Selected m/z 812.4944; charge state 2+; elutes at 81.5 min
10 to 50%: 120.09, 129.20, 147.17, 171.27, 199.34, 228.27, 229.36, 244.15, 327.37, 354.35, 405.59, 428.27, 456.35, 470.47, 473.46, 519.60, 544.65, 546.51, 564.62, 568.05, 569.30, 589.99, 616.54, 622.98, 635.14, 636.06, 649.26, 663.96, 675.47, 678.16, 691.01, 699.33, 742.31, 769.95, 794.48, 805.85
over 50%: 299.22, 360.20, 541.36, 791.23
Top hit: GLGVEIAK[+43.0058]NIILGGVK
P(correct): 80%
Could also be: another sequence or form - 20%
Fragment matches: 147.17 = y(1) +K, 360.20 = y(4) +GGV, 473.46 = y(5) +L, 171.27 = b(2) +GL, 327.37 = b(4) +GV, 456.35 = b(5) +E, 569.30 = b(6) +I, 129.20 = y(1)-H2O, 794.48 = b(8)-NH3, 541.36 = a(6), 228.27 = b(3) or y(2)-H2O, 699.33 = y(7) or y(13)++

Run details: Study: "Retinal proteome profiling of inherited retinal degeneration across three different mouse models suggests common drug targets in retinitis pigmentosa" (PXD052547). The sample was obtained from Mus musculus. Sample conditions: material: retina; genotype: RhoP23H/WT heterozygous; health: retinitis pigmentosa model (autosomal dominant). The protease here was trypsin. Spectra were acquired by HCD fragmentation; the instrument was Orbitrap Fusion Lumos. Fragment tolerance: 0.5 m/z.